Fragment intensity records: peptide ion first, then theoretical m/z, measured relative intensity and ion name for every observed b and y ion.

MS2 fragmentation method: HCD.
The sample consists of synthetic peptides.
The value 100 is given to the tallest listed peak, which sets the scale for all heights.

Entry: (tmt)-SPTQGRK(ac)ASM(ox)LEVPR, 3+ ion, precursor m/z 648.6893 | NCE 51
175.119: 94 (y1)
272.172: 82 (y2)
317.202: 100 (b1)
371.240: 50 (y3)
414.255: 2 (b2)
428.746: 15 (b6++)
500.283: 15 (y4)
513.798: 5 (b7++)
515.303: 22 (b3)
549.317: 5 (b8++)
592.833: 20 (b9++)
613.367: 13 (y5)
643.361: 15 (b4)
700.383: 11 (b5)
856.484: 22 (b6)

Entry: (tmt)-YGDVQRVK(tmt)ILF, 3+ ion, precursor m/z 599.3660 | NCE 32
166.086: 3 (y1)
279.170: 2 (y2)
393.234: 2 (b1)
474.759: 6 (b6++)
565.282: 56 (b3)
616.408: 100 (y8++)
664.350: 10 (b4)
702.432: 9 (y10++)
749.512: 4 (y4)
759.464: 1 (b9++)
792.409: 2 (b5)
848.581: 6 (y5)

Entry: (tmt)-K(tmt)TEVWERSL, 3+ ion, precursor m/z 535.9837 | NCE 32
132.102: 30 (y1)
219.134: 30 (y2)
294.218: 38 (b1++)
344.742: 12 (b2++)
375.235: 40 (y3)
409.263: 100 (b3++)
458.797: 82 (b4++)
551.837: 58 (b5++)
616.358: 100 (b6++)
690.357: 24 (y5)
789.425: 30 (y6)
918.468: 14 (y7)
1019.516: 20 (y8)

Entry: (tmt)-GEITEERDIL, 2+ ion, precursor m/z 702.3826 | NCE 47
132.102: 8 (y1)
287.192: 24 (b1)
416.234: 100 (b2)
516.314: 22 (y4)
529.318: 58 (b3)
580.293: 10 (b8++)
630.366: 44 (b4)
645.357: 23 (y5)
759.409: 47 (b5)
774.399: 5 (y6)
875.447: 11 (y7)
888.451: 19 (b6)
1117.573: 6 (y9)

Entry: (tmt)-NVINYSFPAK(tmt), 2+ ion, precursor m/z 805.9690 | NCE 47
344.213: 100 (b1)
376.276: 23 (y1)
443.282: 43 (b2)
447.313: 6 (y2)
544.366: 24 (y3)
556.366: 16 (b3)
670.409: 15 (b4)
691.434: 3 (y4)
778.466: 1 (y5)
833.472: 4 (b5)
920.504: 2 (b6)

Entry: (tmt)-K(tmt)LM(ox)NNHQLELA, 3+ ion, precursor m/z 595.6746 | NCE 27
203.139: 40 (y2)
294.218: 4 (b1++)
332.182: 4 (y3)
445.266: 4 (y4)
538.320: 20 (b5++)
573.324: 4 (y5)
606.850: 100 (b6++)
670.879: 52 (b7++)
727.421: 20 (b8++)
791.942: 32 (b9++)

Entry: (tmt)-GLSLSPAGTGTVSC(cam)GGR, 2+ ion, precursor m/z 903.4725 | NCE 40
175.119: 23 (y1)
232.140: 4 (y2)
287.192: 64 (b1)
289.162: 14 (y3)
400.276: 54 (b2)
449.193: 11 (y4)
487.308: 100 (b3)
536.225: 16 (y5)
600.392: 47 (b4)
635.293: 9 (y6)
687.424: 58 (b5)
736.341: 5 (y7)
784.477: 2 (b6)
793.362: 10 (y8)
855.514: 11 (b7)
912.535: 6 (b8)
951.431: 9 (y10)
1013.583: 2 (b9)
1022.468: 7 (y11)
1070.604: 3 (b10)
1119.521: 32 (y12)
1171.652: 2 (b11)
1206.553: 14 (y13)
1319.637: 6 (y14)
1406.669: 6 (y15)
1631.826: 2 (b16)

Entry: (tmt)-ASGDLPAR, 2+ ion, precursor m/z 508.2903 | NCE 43
175.119: 52 (y1)
301.207: 10 (b1)
343.209: 16 (y3)
388.239: 3 (b2)
445.261: 5 (b3)
456.293: 81 (y4)
560.288: 100 (b4)
673.372: 28 (b5)
715.373: 8 (y7)
770.425: 3 (b6)

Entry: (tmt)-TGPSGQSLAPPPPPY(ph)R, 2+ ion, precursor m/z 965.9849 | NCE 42
175.119: 43 (y1)
331.218: 49 (b1)
388.239: 37 (b2)
418.149: 5 (y2)
485.292: 5 (b3)
515.201: 21 (y3)
572.324: 21 (b4)
612.254: 71 (y4)
629.346: 36 (b5)
709.307: 100 (y5)
757.404: 46 (b6)
806.360: 60 (y6)
844.436: 80 (b7)
903.412: 86 (y7)
957.520: 51 (b8)
974.450: 13 (y8)
1028.557: 64 (b9)
1087.534: 4 (y9)
1125.610: 6 (b10)
1174.566: 8 (y10)
1446.678: 4 (y13)
1543.730: 3 (y14)
1600.752: 5 (y15)

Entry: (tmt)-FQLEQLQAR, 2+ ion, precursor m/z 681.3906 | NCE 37
175.119: 79 (y1)
246.156: 16 (y2)
374.215: 30 (y3)
377.239: 56 (b1)
487.299: 14 (y4)
505.297: 81 (b2)
615.357: 54 (y5)
618.381: 59 (b3)
744.400: 27 (y6)
747.424: 91 (b4)
857.484: 39 (y7)
875.482: 100 (b5)
985.543: 44 (y8)
988.567: 32 (b6)
1116.625: 16 (b7)

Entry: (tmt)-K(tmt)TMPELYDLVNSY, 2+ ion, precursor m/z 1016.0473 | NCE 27
182.081: 1 (y1)
269.113: 4 (y2)
383.156: 9 (y3)
482.225: 3 (y4)
579.852: 9 (b6++)
587.428: 5 (b1)
595.309: 2 (y5)
661.383: 11 (b7++)
688.476: 3 (b2)
718.897: 99 (b8++)
775.439: 100 (b9++)
819.516: 13 (b3)
824.973: 79 (b10++)
881.994: 44 (b11++)
925.510: 24 (b12++)
1045.612: 4 (b5)
1158.696: 5 (b6)
1212.578: 2 (y10)
1321.759: 5 (b7)
1436.786: 5 (b8)
1549.870: 4 (b9)
1648.938: 3 (b10)

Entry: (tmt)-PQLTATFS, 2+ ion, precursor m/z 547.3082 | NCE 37
106.050: 9 (y1)
253.118: 32 (y2)
455.282: 68 (b2)
568.366: 97 (b3)
669.413: 84 (b4)
740.450: 100 (b5)
841.498: 68 (b6)

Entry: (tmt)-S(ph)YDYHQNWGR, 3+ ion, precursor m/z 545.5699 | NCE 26
175.119: 18 (y1)
232.140: 6 (y2)
397.169: 7 (b1)
399.194: 47 (y6++)
418.220: 12 (y3)
480.725: 100 (y7++)
488.194: 12 (b5++)
532.263: 47 (y4)
538.239: 3 (y8++)
552.223: 12 (b6++)
609.245: 8 (b7++)
619.771: 5 (y9++)
660.321: 72 (y5)
675.259: 57 (b3)
702.285: 3 (b8++)
730.795: 3 (b9++)
797.380: 6 (y6)
838.322: 21 (b4)
975.381: 3 (b5)

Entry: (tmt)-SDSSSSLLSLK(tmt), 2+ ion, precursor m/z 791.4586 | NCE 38
317.202: 21 (b1)
376.276: 100 (y1)
432.229: 91 (b2)
489.360: 36 (y2)
519.261: 19 (b3)
576.392: 70 (y3)
606.293: 18 (b4)
689.476: 33 (y4)
693.325: 19 (b5)
780.357: 52 (b6)
802.560: 13 (y5)
889.592: 11 (y6)
893.441: 46 (b7)
976.624: 8 (y7)
1006.525: 39 (b8)
1063.656: 6 (y8)
1093.557: 22 (b9)
1150.688: 16 (y9)
1206.641: 8 (b10)
1265.715: 6 (y10)